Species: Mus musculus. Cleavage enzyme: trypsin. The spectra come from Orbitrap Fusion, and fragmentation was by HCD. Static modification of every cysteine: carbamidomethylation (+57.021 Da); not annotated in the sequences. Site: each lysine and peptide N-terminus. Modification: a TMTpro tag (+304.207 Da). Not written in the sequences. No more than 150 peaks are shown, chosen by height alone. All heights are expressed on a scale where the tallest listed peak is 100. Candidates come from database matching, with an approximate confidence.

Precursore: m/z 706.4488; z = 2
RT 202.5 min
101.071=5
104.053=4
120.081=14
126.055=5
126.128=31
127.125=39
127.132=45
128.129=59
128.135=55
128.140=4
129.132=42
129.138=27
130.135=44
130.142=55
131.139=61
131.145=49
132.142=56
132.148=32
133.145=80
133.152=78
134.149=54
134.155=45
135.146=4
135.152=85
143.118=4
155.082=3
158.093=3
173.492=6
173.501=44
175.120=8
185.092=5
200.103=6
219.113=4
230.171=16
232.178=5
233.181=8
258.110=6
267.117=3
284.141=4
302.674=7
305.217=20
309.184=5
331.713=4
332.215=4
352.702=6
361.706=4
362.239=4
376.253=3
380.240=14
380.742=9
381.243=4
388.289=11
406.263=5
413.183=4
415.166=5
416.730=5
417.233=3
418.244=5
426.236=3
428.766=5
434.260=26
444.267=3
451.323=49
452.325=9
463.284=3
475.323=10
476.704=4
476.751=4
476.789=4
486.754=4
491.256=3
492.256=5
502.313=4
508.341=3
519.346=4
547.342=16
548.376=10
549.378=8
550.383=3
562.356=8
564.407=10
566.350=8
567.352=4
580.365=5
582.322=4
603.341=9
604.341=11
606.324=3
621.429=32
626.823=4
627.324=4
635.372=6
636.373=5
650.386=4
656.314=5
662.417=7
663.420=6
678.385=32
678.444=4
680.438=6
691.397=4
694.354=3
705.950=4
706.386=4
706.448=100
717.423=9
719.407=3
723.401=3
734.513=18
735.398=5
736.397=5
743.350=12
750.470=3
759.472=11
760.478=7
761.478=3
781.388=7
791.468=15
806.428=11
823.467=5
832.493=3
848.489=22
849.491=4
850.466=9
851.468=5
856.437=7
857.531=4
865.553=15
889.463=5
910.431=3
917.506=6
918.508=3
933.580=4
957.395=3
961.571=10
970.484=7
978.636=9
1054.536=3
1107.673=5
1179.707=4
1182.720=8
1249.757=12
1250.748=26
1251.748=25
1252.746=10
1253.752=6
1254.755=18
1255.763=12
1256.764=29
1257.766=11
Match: EIMLGLK
Match confidence: secure
Modified residues: only the fixed ones
Chemical formula: C52[13C]14H116N10[15N]4O16S
Error: +4.6 ppm
Intensity explained: 65%
Organism: Mus musculus
Annotation: 451.323 (y1), 564.407 (y2), 621.429 (y3), 734.513 (y4), 865.553 (y5), 978.636 (y6), 434.260 (b1), 547.342 (b2), 678.385 (b3), 791.468 (b4), 848.489 (b5), 961.571 (b6), 406.263 (a1), 519.346 (a2), 650.386 (a3), 933.580 (a6), 706.448 (prec^2+), 104.053 (Imm-M), 305.217 (tag ion), 126.128 (tag reporter), 127.125 (tag reporter), 127.132 (tag reporter), 128.129 (tag reporter), 128.135 (tag reporter), 128.140 (tag reporter), 129.132 (tag reporter), 129.138 (tag reporter), 130.135 (tag reporter), 130.142 (tag reporter), 131.139 (tag reporter), 131.145 (tag reporter), 132.142 (tag reporter), 132.148 (tag reporter), 133.145 (tag reporter), 133.152 (tag reporter), 134.149 (tag reporter), 134.155 (tag reporter), 135.146 (tag reporter), 135.152 (tag reporter), 452.325 (y1 iso1), 849.491 (b5 iso1)